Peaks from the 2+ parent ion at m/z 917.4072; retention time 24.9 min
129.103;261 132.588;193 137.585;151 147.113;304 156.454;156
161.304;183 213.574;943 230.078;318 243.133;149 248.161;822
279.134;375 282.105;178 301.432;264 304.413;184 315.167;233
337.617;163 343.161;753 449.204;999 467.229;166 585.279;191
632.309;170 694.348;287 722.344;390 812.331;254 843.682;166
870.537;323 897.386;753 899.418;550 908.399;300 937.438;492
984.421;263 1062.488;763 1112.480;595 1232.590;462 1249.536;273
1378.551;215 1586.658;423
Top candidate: NDLLEHGASPGGC[+57.0215]YDTK 0.99
Error: -0.0 ppm
Intensity explained: 49%
Bonds covered: 9 of 16
Observed mass: 1832.800 Da
Peak assignments:
248.161 y2
897.386 y8
343.161 b3
1112.480 y11
937.438 b9
1586.658 b15
722.344 b6
230.078 b2
147.113 y1
908.399 precursor-H2O^2+
1249.536 y12
984.421 y9
129.103 y1-H2O
315.167 a3
1378.551 y13
585.279 b5
243.133 LE internal

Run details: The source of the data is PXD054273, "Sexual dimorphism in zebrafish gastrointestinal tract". Species sampled: Danio rerio. Experimental condition: material: gastrointestinal tract. Protease: trypsin. For these measurements the instrument was Q Exactive HF and fragmentation was done by HCD.